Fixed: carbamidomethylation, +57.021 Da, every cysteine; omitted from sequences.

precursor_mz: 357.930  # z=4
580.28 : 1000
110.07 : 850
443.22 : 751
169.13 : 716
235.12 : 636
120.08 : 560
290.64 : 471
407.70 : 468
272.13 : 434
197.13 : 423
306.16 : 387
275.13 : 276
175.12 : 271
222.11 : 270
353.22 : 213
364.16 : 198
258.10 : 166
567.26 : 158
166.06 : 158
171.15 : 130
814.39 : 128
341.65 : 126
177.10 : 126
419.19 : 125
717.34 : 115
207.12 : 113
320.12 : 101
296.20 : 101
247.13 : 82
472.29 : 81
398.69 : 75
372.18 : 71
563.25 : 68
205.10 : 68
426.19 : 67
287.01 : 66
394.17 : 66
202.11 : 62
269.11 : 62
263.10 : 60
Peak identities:
175.12  y1 +R
306.16  y2 +M
443.22  y3 +H
222.11  y3^2
580.28  y4 +H
290.64  y4^2
717.34  y5 +H
814.39  y6 +P
407.70  y6^2
272.13  y6^3
567.26  y9^2 +GFD
197.13  b2 +PV
296.20  b3 +V
353.22  b4 +G
426.19  y3-17
563.25  y4-17
169.13  a2
177.10  internal-GF-28
205.10  internal-GF
207.12  internal-PH-28
235.12  internal-PH
247.13  internal-HH-28
263.10  internal-FD
269.11  internal-HM
275.13  internal-HH
320.12  internal-GFD
372.18  internal-PHH
419.19  internal-VGFD
110.07  immonium H
120.08  immonium F
Call: PVVGFDPHHHMR, 0.99
Formula: C64H93N21O15S
Explained intensity: 89%
Organism: Homo sapiens
Residues the ladder does not order: P1-V2, F5-D6

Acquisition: Origin (species): Homo sapiens. MS2 fragmentation method: HCD.